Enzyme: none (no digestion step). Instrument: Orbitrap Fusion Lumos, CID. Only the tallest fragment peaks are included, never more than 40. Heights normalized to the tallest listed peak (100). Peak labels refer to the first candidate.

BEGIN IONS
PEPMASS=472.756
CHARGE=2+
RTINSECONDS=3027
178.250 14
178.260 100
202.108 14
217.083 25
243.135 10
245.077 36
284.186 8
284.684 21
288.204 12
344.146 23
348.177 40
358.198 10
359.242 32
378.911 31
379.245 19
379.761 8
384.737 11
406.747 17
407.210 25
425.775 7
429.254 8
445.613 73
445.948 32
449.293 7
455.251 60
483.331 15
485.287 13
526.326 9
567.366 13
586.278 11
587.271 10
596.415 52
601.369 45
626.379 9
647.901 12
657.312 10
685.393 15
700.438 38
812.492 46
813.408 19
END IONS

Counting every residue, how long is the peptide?
The peptide has 8 residues.

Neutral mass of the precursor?
943.497 Da, which is the difference m/z − 1.00728 multiplied by 2.

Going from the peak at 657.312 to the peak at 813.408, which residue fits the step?
The difference is 156.096, which corresponds to arginine (R), residue mass 156.101.

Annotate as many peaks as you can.
288.204 (y(2)), 359.242 (y(3)), 601.369 (y(5)), 700.438 (y(6)), 245.077 (b(2)), 344.146 (b(3)), 586.278 (b(5)), 657.312 (b(6)), 813.408 (b(7)), 407.210 (b(7)(2+)), 217.083 (a(2))

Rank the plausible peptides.
DEVELARI
Assignment confidence: firm

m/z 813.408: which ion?
At m/z 813.408: b(7), corresponding to the first 7 residues (DEVELAR), charge 1+.